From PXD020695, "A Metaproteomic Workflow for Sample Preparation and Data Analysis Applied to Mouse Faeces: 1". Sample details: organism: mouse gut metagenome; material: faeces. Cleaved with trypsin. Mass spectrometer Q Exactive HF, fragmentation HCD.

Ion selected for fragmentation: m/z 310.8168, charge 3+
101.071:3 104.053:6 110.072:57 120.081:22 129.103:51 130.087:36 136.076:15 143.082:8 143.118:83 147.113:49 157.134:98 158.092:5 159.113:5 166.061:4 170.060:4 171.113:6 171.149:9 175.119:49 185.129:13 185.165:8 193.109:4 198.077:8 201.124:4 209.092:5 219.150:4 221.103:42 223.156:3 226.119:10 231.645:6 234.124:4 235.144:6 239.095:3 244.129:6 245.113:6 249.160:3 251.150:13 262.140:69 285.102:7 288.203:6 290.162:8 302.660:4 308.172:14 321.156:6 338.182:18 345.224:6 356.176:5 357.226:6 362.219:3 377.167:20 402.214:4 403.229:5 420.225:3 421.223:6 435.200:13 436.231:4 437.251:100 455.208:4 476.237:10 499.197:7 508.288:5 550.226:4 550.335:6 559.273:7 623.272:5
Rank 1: LGHM[+15.9949]VDDK 0.99
Monoisotopic mass: 929.4277 Da | Precursor mass error: +1.0 ppm | Share of listed intensity explained: 44% | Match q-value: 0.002 | Measured neutral mass: 929.429 Da
Interpreted peaks: immonium M at 104.053 | immonium H at 110.072 | y1-H2O at 129.103 | y1-NH3 at 130.087 | a2 at 143.118 | y1 at 147.113 | b2 at 171.113 | y2-H2O at 244.129 | y2-NH3 at 245.113 | y2 at 262.140 | b3-H2O at 290.162 | b3 at 308.172 | y3 at 377.167 | b4 at 455.208 | y4 at 476.237 | int(HM[+15.9949]VD) at 499.197 | y5-CH4SO at 559.273 | y5 at 623.272